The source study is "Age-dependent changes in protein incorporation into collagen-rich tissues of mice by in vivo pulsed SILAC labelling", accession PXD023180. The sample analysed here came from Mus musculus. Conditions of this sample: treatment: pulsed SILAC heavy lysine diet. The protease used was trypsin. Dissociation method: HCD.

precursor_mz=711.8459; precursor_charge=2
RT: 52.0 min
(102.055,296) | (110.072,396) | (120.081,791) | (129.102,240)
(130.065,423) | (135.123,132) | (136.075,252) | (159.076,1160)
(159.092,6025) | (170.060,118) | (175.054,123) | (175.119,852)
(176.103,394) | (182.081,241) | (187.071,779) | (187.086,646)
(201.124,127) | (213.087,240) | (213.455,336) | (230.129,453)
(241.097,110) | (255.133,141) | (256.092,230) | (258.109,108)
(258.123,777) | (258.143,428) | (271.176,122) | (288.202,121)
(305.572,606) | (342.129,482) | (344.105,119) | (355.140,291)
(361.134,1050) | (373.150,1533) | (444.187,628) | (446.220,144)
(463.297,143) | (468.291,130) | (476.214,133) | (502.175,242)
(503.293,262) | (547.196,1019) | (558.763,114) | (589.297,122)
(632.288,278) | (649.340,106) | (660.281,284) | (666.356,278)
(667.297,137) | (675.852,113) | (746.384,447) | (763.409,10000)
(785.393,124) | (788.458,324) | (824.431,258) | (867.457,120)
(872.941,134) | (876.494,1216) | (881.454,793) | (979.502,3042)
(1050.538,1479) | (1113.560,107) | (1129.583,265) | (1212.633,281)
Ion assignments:
- y1, 175.119
- y2, 288.202
- y4, 503.293
- y5, 666.356
- y6, 763.409
- y7, 876.494
- y8, 979.502
- y9, 1050.538
- b2, 187.071
- b3, 373.150
- b4, 444.187
- b5, 547.196
- b6, 660.281
- y2-NH3, 271.176
- y6-NH3, 746.384
- b3-H2O, 355.140
- a2, 159.076
- a6, 632.288
- int. AC, 175.054
- int. WA-CO, 230.129
- int. WA, 258.123
- int. WAC, 361.134
- int. PYSQ, 476.214
- int. PYSQL, 589.297
- imm E, 102.055
- imm Y, 136.075
- imm W, 159.092
Peptide call: GEWACIPYSQLR (0.99)
Modifications: none; Elemental formula: C64H95N17O18S; Theoretical neutral mass: 1421.6762 Da; Error: +0.8 ppm; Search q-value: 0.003; Order not fixed by the main ion series: G1-E2, S9-Q10